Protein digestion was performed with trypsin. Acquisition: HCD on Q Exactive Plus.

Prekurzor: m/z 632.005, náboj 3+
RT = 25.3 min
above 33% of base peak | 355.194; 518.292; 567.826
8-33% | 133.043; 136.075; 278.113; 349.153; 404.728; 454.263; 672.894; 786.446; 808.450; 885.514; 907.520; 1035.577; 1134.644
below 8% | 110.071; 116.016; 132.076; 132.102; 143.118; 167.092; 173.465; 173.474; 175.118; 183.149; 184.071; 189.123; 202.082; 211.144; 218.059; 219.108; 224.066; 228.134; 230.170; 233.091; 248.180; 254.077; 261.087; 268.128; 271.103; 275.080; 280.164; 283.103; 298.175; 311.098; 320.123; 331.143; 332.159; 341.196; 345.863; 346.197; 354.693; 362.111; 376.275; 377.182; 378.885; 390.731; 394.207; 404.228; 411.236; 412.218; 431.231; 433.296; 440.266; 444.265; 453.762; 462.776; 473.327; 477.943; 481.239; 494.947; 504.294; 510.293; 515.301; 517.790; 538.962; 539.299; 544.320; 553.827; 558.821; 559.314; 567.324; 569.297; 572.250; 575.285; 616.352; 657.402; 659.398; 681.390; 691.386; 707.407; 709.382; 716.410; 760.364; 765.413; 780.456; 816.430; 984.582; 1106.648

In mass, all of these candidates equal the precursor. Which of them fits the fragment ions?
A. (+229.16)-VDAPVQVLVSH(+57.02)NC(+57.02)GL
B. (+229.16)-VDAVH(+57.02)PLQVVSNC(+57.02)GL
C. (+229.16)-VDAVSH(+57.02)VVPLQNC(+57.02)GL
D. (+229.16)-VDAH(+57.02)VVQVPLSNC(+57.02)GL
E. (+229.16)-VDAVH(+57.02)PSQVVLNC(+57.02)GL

Answer: D ((+229.16)-VDAH(+57.02)VVQVPLSNC(+57.02)GL).

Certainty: 0.90
Assignments:
imm H 110.071
y_1 132.102
imm C(cam) 133.043
int PL-CO 183.149
int SN-H2O 184.071
y_2 189.123
int SN 202.082
int PL 211.144
int C(+57.02)G 218.059
int VQ 228.134
tag ion 230.170
int NC(+57.02) 275.080
int PLS-H2O 280.164
int PLS 298.175
y_3-H2O 331.143
y_3 349.153
b_4++ 355.194
int SNC(+57.02) 362.111
b_5++ 404.728
int PLSN 412.218
b_2 444.265
b_6++ 454.263
b_3 515.301
b_7++ 518.292
b_8-H2O++ 558.821
b_8-NH3++ 559.314
b_8++ 567.826
int PLSNC(+57.02) 572.250
b_9++ 616.352
b_10++ 672.894
a_4 681.390
b_11-H2O++ 707.407
b_4 709.382
b_11++ 716.410
y_7 760.364
a_5 780.456
b_5 808.450
b_6 907.520
b_7 1035.577
a_8 1106.648
b_8 1134.644